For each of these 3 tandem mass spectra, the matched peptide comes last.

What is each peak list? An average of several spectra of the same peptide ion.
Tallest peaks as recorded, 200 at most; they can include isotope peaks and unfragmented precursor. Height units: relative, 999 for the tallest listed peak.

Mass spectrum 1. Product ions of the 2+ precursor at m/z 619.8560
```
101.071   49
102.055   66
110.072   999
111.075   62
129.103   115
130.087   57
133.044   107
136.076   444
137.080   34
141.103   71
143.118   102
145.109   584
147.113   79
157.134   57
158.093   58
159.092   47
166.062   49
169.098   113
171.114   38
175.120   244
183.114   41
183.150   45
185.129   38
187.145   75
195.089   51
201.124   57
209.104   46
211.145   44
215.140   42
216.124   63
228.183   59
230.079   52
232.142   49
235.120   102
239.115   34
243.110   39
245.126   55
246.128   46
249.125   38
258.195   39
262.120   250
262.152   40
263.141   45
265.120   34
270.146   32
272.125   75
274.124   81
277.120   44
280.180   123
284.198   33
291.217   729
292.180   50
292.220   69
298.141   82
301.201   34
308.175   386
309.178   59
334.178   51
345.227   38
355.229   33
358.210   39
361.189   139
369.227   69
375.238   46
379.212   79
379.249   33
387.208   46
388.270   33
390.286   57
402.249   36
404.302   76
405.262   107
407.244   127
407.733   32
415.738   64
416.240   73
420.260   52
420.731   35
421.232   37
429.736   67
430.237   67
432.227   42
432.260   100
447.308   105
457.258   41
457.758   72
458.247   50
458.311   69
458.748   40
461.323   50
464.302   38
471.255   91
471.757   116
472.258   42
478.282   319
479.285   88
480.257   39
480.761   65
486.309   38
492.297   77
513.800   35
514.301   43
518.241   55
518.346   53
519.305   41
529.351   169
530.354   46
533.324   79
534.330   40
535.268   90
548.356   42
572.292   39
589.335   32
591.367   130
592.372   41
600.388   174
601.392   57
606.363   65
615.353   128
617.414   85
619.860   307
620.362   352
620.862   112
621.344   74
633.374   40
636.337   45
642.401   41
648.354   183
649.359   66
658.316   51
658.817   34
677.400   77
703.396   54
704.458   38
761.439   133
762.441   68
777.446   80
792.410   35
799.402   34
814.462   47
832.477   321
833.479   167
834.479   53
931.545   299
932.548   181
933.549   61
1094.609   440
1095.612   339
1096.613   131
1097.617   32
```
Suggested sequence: (itraq4)-YVAILC(cam)LSR
Probability correct: 99%
Also possible: n/a
Mods: an iTRAQ 4-plex tag on the N-terminus and carbamidomethylation on C6
Chemical formula: C53[13C]3H95N14[15N]O14S
Theoretical neutral mass: 1237.6975 Da
Residues the ladder does not order: none
Marked peaks:
133.04: imm. C(cam)
136.08: imm. Y
137.08: imm. Y 13C
145.11: intact tag
158.09: y1-NH3
175.12: y1
245.13: y2-NH3
262.15: y2
280.18: a1
284.20: int. VAI
308.18: b1
309.18: b1 13C
358.21: y3-NH3
375.24: y3
379.25: a2
387.21: int. ILC(cam)
407.24: b2
407.73: y7-H2O++
458.25: int. AILC(cam)
478.28: b3
479.29: b3 13C
518.24: y4-NH3
535.27: y4
591.37: b4
592.37: b4 13C
619.86: parent++
620.36: parent++ 13C
620.86: parent++ 13C2
648.35: y5
649.36: y5 13C
761.44: y6
762.44: y6 13C
814.46: y7-H2O
832.48: y7
833.48: y7 13C
834.48: y7 13C2
931.55: y8
932.55: y8 13C
933.55: y8 13C2

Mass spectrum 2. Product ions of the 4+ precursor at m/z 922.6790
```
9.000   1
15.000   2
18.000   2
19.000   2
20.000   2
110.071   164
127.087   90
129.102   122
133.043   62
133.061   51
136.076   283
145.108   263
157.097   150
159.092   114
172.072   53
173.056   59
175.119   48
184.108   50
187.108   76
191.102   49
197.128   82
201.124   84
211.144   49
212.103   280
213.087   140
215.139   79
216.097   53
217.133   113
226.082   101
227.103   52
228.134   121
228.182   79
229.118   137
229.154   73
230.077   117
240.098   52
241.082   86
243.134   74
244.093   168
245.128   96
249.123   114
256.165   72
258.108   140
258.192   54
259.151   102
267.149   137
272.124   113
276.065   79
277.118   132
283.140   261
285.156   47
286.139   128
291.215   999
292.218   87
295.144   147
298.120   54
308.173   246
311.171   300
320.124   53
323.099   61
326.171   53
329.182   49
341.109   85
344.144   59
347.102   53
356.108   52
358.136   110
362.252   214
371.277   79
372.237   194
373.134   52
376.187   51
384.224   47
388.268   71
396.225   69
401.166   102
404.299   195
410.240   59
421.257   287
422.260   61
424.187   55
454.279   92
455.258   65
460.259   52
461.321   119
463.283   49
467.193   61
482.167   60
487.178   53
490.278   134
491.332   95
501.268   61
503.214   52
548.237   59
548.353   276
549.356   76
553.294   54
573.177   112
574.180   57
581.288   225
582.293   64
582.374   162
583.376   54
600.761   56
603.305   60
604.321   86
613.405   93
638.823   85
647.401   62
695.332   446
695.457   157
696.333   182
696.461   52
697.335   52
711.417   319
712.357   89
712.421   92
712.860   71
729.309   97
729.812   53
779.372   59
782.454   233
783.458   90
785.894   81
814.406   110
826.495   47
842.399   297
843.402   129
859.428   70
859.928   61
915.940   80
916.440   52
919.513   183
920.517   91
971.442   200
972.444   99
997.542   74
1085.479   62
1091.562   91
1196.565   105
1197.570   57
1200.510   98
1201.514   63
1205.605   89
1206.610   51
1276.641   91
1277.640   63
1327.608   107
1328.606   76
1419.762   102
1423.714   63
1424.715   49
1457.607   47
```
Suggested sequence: (itraq4)-YIC(cam)NFENDQEIGDVEFFFANGDHAYGSIK(itraq4)
Probability correct: 99%
Also possible: n/a
Mods: an iTRAQ 4-plex tag on the N-terminus, carbamidomethylation on C3 and an iTRAQ 4-plex tag on K29
Chemical formula: C161[13C]6H235N39[15N]2O52S
Theoretical neutral mass: 3686.6867 Da
Residues the ladder does not order: Q9-E10, I11-E15, G21-D22
Marked peaks:
110.07: imm. H
133.04: imm. C(cam)
136.08: imm. Y
145.11: intact tag
172.07: int. NG
173.06: int. GD
201.12: int. SI
215.14: int. EI-CO
216.10: int. EN-CO
226.08: int. EN-H2O
229.12: int. VE
230.08: int. ND
240.10: int. QE-H2O
243.13: int. EI
244.09: int. EN
249.12: int. FE-CO
258.11: int. QE
267.15: int. FF-CO
272.12: int. GDV
277.12: int. FE
286.14: int. IGD
291.22: y1
292.22: y1 13C
295.14: int. FF
308.17: b1
344.14: int. DVE
358.14: int. NDQ
373.13: int. DQE
376.19: int. VEF
401.17: int. GDVE
404.30: y2
421.26: b2
422.26: b2 13C
424.19: int. EFF
460.26: y7++
487.18: int. ENDQ
491.33: y3
548.35: y4
549.36: y4 13C
553.29: a3
581.29: b3
582.29: b3 13C
603.31: y10++
638.82: y11++
695.33: b4
696.33: b4 13C
697.34: b4 13C2
711.42: y5
712.36: y12++
712.42: y5 13C
712.86: y12++ 13C
782.45: y6
783.46: y6 13C
785.89: y13++
814.41: a5
842.40: b5
843.40: b5 13C
859.43: y14++
859.93: y14++ 13C
919.51: y7
920.52: y7 13C
971.44: b6
972.44: b6 13C
1085.48: b7
1091.56: y9
1200.51: b8
1201.51: b8 13C
1205.61: y10
1206.61: y10 13C
1276.64: y11
1277.64: y11 13C
1423.71: y12
1424.72: y12 13C
1457.61: b10

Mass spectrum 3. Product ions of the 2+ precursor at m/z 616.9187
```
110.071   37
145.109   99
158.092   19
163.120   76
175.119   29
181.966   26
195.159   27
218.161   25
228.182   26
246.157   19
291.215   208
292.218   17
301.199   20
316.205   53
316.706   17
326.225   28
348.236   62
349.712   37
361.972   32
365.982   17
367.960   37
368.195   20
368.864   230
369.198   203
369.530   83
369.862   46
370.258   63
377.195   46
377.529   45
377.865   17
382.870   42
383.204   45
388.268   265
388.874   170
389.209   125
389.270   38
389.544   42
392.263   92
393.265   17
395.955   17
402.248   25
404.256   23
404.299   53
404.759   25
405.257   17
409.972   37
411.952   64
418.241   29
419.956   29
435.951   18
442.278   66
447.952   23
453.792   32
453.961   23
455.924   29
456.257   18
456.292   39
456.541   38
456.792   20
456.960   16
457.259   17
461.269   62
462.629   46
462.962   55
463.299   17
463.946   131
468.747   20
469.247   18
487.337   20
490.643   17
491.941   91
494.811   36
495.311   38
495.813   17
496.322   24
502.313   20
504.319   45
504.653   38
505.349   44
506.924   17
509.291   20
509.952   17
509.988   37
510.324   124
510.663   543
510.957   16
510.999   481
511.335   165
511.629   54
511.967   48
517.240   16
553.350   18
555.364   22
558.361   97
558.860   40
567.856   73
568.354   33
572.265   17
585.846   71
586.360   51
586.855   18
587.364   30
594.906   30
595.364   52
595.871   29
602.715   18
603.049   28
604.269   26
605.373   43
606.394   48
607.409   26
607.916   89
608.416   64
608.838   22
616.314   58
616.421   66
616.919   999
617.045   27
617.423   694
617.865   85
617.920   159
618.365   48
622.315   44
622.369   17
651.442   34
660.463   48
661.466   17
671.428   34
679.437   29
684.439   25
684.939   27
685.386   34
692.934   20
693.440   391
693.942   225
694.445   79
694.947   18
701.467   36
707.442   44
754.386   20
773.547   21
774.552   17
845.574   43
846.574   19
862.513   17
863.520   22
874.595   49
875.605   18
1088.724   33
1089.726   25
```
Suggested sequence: (itraq4)-TITIK(itraq4)PK(itraq4)
Probability correct: 90%
Also possible: n/a
Mods: an iTRAQ 4-plex tag on the N-terminus, an iTRAQ 4-plex tag on K5 and an iTRAQ 4-plex tag on K7
Chemical formula: C49[13C]9H105N12[15N]3O13
Theoretical neutral mass: 1231.8229 Da
Residues the ladder does not order: none
Marked peaks:
145.11: intact tag
218.16: a1
246.16: b1
291.22: y1
292.22: y1 13C
370.26: y2-H2O
388.27: y2
389.27: y2 13C
442.28: b3-H2O
463.30: b6-NH3++
555.36: b4-H2O
607.92: parent-H2O++
608.42: parent-H2O++ 13C
616.92: parent++
617.42: parent++ 13C
617.92: parent++ 13C2
660.46: y3
661.47: y3 13C
773.55: y4
774.55: y4 13C
845.57: b5
846.57: b5 13C
874.60: y5
875.61: y5 13C

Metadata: Sample origin: Plasmodium falciparum. Precursor fragmentation: HCD.